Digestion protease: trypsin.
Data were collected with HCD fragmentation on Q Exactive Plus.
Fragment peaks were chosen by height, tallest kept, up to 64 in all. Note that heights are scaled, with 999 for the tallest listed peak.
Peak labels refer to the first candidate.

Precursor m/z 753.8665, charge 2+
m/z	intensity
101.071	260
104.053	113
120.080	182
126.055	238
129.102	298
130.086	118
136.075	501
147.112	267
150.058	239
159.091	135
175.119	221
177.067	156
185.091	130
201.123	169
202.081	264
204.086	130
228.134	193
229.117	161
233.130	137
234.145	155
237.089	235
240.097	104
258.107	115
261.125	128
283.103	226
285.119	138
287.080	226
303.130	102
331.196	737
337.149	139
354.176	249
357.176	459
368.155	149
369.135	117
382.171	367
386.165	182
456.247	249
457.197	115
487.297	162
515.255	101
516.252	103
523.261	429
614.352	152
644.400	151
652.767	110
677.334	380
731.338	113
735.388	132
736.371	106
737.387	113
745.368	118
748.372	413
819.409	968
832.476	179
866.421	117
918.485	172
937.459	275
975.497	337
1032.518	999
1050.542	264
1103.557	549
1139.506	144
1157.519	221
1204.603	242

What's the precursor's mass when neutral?
1505.718 Da, obtained as 2 × (m/z − 1.00728).

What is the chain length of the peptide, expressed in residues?
Peptide length = 17 residues.

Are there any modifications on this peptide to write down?
No modification to report.

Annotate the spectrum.
  175.119 y1 +R
  677.334 y7
  748.372 y8 +A
  819.409 y9 +A
  918.485 y10 +V
  975.497 y11 +G
  1032.518 y12 +G
  1103.557 y13 +A
  1204.603 y14 +T
  202.081 b2 +SN
  303.130 b3 +T
  516.252 y5-NH3
  285.119 b3-H2O
  386.165 b4-H2O
  228.134 int GVA
  120.080 imm F

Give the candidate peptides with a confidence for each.
SNTTAGGVAAGSGFGPR
How sure: very strong

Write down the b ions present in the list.
b2 and b3.